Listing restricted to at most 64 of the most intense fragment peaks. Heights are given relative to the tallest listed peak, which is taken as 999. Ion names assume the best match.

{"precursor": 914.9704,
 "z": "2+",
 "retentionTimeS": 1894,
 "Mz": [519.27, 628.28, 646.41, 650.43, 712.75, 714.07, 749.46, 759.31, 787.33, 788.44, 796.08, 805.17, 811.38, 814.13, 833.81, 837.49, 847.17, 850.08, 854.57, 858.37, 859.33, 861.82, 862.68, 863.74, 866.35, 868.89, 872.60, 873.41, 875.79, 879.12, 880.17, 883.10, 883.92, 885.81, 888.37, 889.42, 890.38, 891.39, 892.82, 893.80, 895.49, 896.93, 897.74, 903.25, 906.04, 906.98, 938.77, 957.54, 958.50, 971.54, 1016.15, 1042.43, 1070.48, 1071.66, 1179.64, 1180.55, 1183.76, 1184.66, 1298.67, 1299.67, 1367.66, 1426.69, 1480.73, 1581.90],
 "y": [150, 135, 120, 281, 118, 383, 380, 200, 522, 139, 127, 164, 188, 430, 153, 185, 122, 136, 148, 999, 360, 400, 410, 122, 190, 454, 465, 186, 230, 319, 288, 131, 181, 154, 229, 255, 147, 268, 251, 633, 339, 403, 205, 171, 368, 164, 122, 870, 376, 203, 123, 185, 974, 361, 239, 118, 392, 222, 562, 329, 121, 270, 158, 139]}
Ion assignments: y(5) = 519.27, y(6) +M = 650.43, y(7) +H = 787.33, y(8) +A = 858.37, y(9) +V = 957.54, y(10) +L = 1070.48, y(11) +I = 1183.76, y(12) +D = 1298.67, y(14) +GA = 1426.69, y(14)²⁺ = 714.07, y(15)²⁺ +A = 749.46, y(16)²⁺ +E = 814.13, b(7) = 646.41, b(8) +I = 759.31, b(9) +L = 872.60, b(10) +V = 971.54, b(11) +A = 1042.43, b(12) +H = 1179.64, b(14) +MG = 1367.66, b(15) +L = 1480.73, b(16) +T = 1581.90, b(7)-H2O = 628.28, p-H2O²⁺ = 906.04, y(7) isotope = 788.44, y(8) isotope = 859.33, b(9) isotope = 873.41, y(9) isotope = 958.50, y(10) isotope = 1071.66, b(12) isotope = 1180.55, y(11) isotope = 1184.66, y(12) isotope = 1299.67
Potential peptides:
1) MAEAGADILVAHMGLTTK 99%
Monoisotopic mass: 1827.9223 Da
Intensity explained: 59%
Bond coverage: 14 of 17
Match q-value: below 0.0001
Protein match: Phosphoenolpyruvate hydrolase family protein (B2M23_05605, A0AAC9QSX3)
Neutral mass: 1827.926 Da
Order not shown by the fragments: M1-A2, G5-A6, T17-K18

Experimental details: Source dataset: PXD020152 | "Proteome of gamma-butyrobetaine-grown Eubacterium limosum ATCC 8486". The sample originates from Eubacterium limosum. Sample conditions: strain: ATCC 8486; genome: CP019962.1; material: cells; treatment: gamma-butyrobetaine as growth substrate; dose: 50 mM; medium: defined anaerobic low salt medium. The proteins were cleaved with trypsin. Instrument for these spectra: Orbitrap Fusion. Fragment masses are of low resolution, good to about 0.5 m/z.